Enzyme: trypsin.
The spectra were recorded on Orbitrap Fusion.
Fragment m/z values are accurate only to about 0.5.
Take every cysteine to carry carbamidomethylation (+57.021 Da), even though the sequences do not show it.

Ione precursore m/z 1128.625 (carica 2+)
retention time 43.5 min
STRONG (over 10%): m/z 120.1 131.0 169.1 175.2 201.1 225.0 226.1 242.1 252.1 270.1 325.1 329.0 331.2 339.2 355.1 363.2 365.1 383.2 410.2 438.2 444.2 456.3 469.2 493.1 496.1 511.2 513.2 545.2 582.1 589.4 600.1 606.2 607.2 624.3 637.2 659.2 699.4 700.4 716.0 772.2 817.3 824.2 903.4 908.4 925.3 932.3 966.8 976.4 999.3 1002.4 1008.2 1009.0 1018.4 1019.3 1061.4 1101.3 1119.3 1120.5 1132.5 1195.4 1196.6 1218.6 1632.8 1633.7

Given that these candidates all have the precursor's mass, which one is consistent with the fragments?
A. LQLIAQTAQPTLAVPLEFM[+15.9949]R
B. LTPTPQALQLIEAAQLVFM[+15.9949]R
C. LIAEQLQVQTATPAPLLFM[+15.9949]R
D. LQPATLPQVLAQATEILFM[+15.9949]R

Option D.

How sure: 99%
Peak annotations: y18++ 1008.2, y14++ 817.3, prec-H2O++ 1119.3, b2 242.1, y1 175.2, b6 624.3, y4 582.1, b5 511.2, F immonium 120.1, y6 824.2, y10 1195.4, b2-NH3 225.0, y3 469.2, y14 1632.8, b4 410.2, b3 339.2, b11 1132.5, y10-H2O++ 589.4, b10 1061.4, y7 925.3